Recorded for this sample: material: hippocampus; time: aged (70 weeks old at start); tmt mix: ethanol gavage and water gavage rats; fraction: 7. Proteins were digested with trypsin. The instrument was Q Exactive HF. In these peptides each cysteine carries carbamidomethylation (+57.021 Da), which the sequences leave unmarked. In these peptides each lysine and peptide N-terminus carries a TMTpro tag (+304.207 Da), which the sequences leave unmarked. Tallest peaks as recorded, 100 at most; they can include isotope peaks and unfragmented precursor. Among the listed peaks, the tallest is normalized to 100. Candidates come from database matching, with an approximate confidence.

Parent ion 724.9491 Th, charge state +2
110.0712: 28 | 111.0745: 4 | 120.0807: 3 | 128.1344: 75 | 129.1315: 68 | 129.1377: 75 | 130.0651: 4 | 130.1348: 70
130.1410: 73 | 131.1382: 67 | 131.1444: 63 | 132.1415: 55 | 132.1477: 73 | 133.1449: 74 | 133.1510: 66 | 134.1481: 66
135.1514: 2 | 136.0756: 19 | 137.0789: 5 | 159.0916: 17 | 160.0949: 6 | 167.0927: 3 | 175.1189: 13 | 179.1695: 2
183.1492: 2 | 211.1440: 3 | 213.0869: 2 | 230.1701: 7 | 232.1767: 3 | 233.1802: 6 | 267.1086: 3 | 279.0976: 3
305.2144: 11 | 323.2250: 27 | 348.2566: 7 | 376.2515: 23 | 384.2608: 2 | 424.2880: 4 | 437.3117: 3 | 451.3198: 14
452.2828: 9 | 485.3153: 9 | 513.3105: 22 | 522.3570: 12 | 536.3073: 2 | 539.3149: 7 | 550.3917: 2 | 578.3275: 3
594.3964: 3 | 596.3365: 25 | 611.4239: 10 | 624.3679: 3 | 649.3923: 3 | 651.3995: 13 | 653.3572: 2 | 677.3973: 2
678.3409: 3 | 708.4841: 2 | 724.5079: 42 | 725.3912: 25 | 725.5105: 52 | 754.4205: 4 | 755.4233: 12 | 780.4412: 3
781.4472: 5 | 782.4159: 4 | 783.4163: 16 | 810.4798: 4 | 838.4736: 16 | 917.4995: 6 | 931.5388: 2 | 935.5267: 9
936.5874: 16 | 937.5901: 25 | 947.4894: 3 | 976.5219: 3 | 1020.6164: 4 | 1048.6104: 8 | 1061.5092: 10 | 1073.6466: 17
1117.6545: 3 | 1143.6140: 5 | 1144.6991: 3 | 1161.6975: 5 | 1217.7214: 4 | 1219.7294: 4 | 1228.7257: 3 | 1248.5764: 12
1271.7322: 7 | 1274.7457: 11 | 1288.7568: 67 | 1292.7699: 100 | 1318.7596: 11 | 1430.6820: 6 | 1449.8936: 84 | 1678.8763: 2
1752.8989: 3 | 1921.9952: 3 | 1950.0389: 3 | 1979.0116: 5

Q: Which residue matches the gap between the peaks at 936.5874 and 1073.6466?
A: Taking the difference yields 137.0592, in agreement with histidine (H), residue mass 137.0589.

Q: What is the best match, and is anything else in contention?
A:
1. AHPDLPILIR (prob. 0.99)

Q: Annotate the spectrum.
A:
* 110.07 = imm H
* 111.07 = imm H iso1
* 128.13 = reporter ion
* 129.13 = reporter ion
* 129.14 = reporter ion
* 130.13 = reporter ion
* 130.14 = reporter ion
* 131.14 = reporter ion
* 131.14 = reporter ion
* 132.14 = reporter ion
* 132.15 = reporter ion
* 133.14 = reporter ion
* 133.15 = reporter ion
* 134.15 = reporter ion
* 135.15 = reporter ion
* 175.12 = y1
* 305.21 = tag ion
* 348.26 = a1
* 376.25 = b1
* 384.26 = y3-NH3
* 437.31 = internal LPIL
* 485.32 = a2
* 513.31 = b2
* 536.31 = internal PDLPI
* 594.40 = y5-NH3
* 611.42 = y5
* 649.39 = internal PDLPIL
* 810.48 = a5
* 838.47 = b5
* 935.53 = b6
* 936.59 = y8
* 1020.62 = a7
* 1048.61 = b7
* 1073.65 = y9
* 1161.70 = b8

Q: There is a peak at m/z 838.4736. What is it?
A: For m/z 838.4736, the assignment is b5: the first 5 residues (AHPDL), charge 1+.

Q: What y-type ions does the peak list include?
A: y1, y5, y8 and y9.

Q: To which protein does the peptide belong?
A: NADH dehydrogenase [ubiquinone] 1 alpha subcomplex subunit 2 (Ndufa2, D3ZS58), residues 46 to 55.

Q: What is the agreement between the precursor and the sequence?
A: Computed m/z 724.9491, giving +0.1 ppm error.